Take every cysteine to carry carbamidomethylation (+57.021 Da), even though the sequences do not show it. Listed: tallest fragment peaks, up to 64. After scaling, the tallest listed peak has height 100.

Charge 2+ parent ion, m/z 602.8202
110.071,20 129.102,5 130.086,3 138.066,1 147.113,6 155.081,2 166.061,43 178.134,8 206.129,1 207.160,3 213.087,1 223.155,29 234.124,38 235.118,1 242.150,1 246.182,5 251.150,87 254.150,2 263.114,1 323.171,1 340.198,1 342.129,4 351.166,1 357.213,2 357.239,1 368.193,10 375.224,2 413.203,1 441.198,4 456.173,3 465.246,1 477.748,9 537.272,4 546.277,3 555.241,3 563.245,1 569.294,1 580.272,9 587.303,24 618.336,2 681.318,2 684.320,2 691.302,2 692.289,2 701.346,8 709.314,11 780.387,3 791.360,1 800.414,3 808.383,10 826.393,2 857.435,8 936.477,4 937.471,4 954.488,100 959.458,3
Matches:
  LHPGVNPDEVK (99%)
Error: +0.9 ppm
Matched intensity: 72%
Bond coverage: 9 of 10
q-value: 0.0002
Observed mass: 1203.626 Da
Order not fixed by the main ion series: P7-D8
Identified fragments:
- 110.07: imm. H
- 129.10: y1-18
- 130.09: y1-17
- 147.11: y1
- 155.08: int(PG)
- 213.09: int(PD)
- 223.16: a2
- 235.12: int(HP)
- 246.18: y2
- 251.15: b2
- 254.15: int(PGV)
- 342.13: int(PDE)
- 357.21: y3-18
- 368.19: int(PGVN)
- 375.22: y3
- 441.20: int(PDEV)
- 456.17: int(NPDE)
- 465.25: int(PGVNP)
- 477.75: y9^2+
- 537.27: y10-18^2+
- 546.28: y10^2+
- 569.29: y5-18
- 580.27: int(PGVNPD)
- 587.30: y5
- 618.34: b6
- 684.32: y6-17
- 701.35: y6
- 800.41: y7
- 857.44: y8
- 936.48: y9-18
- 954.49: y9
- 959.46: b9

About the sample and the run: The proteins underwent trypsin digestion. The fragmentation method was HCD, and the measurements were made on Orbitrap Exploris 480.